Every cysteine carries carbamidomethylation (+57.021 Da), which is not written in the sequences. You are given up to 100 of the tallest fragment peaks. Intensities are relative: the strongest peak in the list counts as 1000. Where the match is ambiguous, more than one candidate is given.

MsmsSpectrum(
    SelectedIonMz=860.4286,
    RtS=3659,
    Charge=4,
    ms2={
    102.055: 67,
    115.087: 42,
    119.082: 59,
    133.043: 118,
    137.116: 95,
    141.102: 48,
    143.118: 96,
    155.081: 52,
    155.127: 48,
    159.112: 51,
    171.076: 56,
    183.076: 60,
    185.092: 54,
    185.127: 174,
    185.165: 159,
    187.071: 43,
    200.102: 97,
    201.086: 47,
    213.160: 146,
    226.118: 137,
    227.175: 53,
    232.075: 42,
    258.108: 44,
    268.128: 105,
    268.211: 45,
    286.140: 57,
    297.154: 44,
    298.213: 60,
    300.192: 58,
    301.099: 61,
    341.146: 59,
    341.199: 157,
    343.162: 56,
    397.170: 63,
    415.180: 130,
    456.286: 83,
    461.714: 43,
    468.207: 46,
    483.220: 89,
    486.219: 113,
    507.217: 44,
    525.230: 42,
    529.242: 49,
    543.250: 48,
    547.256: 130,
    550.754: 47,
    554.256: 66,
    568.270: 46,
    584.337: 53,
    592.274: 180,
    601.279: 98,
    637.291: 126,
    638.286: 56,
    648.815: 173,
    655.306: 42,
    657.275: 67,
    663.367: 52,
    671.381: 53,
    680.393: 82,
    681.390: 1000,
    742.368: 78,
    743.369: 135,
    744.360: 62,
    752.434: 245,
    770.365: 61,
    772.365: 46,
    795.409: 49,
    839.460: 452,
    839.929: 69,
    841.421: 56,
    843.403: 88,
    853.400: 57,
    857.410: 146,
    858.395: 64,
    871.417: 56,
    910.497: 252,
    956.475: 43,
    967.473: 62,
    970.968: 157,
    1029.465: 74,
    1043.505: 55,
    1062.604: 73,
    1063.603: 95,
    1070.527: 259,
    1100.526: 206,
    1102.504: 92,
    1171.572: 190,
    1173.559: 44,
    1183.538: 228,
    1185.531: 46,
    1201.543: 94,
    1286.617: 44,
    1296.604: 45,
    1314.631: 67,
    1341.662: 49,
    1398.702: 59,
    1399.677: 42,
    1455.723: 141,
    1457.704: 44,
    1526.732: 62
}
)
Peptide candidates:
  VLSSCPQAGEATLLAPSTEAGGGLTCASAPQGTLR(+10) | high
Modified residues: a heavy SILAC label on R35; Formula: C136[13C]6H238N38[15N]4O52S2; Monoisotopic mass: 3437.6794 Da; Matched intensity: 60%; Cleavages seen: 21 of 34; Protein match: DNA-directed RNA polymerase I subunit RPA34 (POLR1G, O15446); Location: 82-116; Taxon: Homo sapiens; Precursor neutral mass: 3437.685 Da; Order taken from the database: V1-L2, S4-C5, P6-Q7, G9-E10, A11-T12, L14-A15, P16-A20, G22-L24, G32-T33
Ion assignments: {"imm(E)": 102.055, "imm(C(cam))": 133.043, "internal EA-H2O": 183.076, "internal PS": 185.092, "y1+": 185.127, "a2+": 185.165, "internal GE": 187.071, "internal QA": 200.102, "internal EA": 201.086, "b2+": 213.160, "internal PQ": 226.118, "internal LL": 227.175, "internal CA": 232.075, "internal AGE": 258.108, "internal PST-H2O": 268.128, "internal PST": 286.140, "internal PQA": 297.154, "y2+": 298.213, "b3+": 300.192, "y6++": 341.199, "internal PSTE": 415.180, "y4+": 456.286, "internal PQAGE": 483.220, "internal PSTEA": 486.219, "b5-H2O+": 529.242, "b5+": 547.256, "internal PQAGEA": 554.256, "y5+": 584.337, "y6+": 681.390, "y7+": 752.434, "b7+": 772.365, "y8+": 839.460, "b8+": 843.403, "y9+": 910.497, "y20++": 970.968, "b10+": 1029.465, "y10+": 1070.527, "y11+": 1171.572, "a12+": 1173.559, "b12-H2O+": 1183.538, "b12+": 1201.543, "b13+": 1314.631, "y14+": 1398.702, "y15+": 1455.723}

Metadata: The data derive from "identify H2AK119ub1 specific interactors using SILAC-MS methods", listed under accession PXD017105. Sample organism: Homo sapiens. Conditions of this sample: strain: HEK293T; material: nuclear extract pull-down; extract: mononucleosome pull-down, in-gel digest; bait: H2AK119ub1 mononucleosome and unmodified H2A mononucleosome mixed. Proteins were cut into peptides with trypsin. Spectra were recorded on Q Exactive using HCD fragmentation.